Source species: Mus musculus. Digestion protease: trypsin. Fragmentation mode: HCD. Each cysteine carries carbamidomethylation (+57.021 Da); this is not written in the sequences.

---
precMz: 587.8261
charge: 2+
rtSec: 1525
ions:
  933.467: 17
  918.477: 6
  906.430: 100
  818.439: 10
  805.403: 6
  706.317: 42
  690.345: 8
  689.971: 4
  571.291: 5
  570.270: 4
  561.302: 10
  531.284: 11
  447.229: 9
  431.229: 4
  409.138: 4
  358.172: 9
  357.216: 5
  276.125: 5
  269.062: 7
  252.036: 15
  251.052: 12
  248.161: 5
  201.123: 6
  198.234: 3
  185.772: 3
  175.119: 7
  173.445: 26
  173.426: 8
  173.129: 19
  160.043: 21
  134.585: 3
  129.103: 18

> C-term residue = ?
Arginine, written R.

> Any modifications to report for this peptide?
No modifications to list.

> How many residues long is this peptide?
It contains 10 residues.

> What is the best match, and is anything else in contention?
IKDKEGISER
Probability correct: 0.99

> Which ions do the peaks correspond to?
y1 at 175.119, b3 at 357.216, y9++ at 531.284, y5 at 561.302, y6 at 690.345, y7 at 818.439, y8 at 933.467

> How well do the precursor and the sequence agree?
That is an error of +2.0 ppm, since the calculated m/z is 587.8250.

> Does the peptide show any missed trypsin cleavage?
Cleavage was missed after K2 and K4, for a total of 2.

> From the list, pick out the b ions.
b3.

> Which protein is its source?
Coiled-coil domain-containing protein 77 (Ccdc77, Q9CZH8), residues 204 to 213.